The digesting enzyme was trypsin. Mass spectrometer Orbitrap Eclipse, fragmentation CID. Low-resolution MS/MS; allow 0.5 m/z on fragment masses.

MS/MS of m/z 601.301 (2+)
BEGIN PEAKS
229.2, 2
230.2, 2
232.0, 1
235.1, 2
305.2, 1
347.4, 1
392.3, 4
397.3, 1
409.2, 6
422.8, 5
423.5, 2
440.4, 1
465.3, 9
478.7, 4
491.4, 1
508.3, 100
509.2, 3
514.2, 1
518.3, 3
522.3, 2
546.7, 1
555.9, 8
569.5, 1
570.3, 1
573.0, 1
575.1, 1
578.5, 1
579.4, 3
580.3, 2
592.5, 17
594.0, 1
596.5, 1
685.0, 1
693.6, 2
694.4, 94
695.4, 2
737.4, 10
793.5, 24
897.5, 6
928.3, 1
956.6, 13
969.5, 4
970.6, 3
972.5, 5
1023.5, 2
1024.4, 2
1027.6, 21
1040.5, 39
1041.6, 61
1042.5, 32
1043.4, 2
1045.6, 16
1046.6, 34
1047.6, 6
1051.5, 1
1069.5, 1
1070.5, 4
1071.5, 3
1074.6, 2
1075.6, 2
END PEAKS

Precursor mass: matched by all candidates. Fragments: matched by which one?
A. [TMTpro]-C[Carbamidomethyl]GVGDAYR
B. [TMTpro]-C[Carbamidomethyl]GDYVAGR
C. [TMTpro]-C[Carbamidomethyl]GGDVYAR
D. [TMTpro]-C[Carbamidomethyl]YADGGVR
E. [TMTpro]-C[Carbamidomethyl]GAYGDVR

C, which is [TMTpro]-C[Carbamidomethyl]GGDVYAR.

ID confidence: secure, 99%
Fragment annotation: 229.2 y2-NH3 | 392.3 y3-NH3 | 409.2 y3 | 465.3 b1 | 508.3 y4 | 509.2 y4 13C | 579.4 b3 | 592.5 precursor-H2O(2+) | 694.4 b4 | 695.4 b4 13C | 737.4 y7 | 793.5 b5 | 956.6 b6 | 1027.6 b7